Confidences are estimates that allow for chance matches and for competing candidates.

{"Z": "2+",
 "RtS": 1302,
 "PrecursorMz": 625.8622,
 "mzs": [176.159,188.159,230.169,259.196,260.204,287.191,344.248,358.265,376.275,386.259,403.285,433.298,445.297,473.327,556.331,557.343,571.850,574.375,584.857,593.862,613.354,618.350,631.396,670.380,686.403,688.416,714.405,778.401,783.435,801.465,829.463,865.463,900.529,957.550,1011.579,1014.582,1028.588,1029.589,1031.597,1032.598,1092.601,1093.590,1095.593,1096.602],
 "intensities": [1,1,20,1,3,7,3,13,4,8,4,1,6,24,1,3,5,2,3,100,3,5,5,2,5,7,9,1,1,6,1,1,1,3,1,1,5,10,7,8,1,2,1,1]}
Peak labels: 593.862 (prec-CH4SO^2), 473.327 (y2), 230.169 (intact tag), 358.265 (a2), 386.259 (b2), 287.191 (b1), 801.465 (y6-CH4SO), 445.297 (a3), 631.396 (y4), 376.275 (y1), 557.343 (y3-NH3), 613.354 (b5-CH4SO), 574.375 (y3), 556.331 (b4-CH4SO), 259.196 (a1), 900.529 (y7-CH4SO), 778.401 (b6), 865.463 (y6)
Possible identities: {"[TMT6plex]-GVSM[Oxidation]GTPK[TMT6plex]": "99%"}
Molecular formula: C48[13C]8H97N11[15N]2O16S
Error: -0.6 ppm
Intensity explained: 69%
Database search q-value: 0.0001
Precursor neutral mass: 1249.710 Da
Residues the ladder does not order: S3-M4

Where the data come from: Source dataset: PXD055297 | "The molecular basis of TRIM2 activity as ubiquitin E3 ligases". The study's record names Homo sapiens and Mus musculus. Lysis, reduction/alkylation, SP3 trypsin digestion, TMT isobaric labelling, pooling, offline high pH reversed-phase fractionation; nanoLC C18 with DDA on Orbitrap Fusion Lumos, positive mode. Recorded for this sample: method: TMT isobaric labelling, high pH reversed-phase fractionation, nanoLC-MS/MS DDA; fraction: fraction 11. The sample was digested using trypsin. Note that fragmentation was by HCD.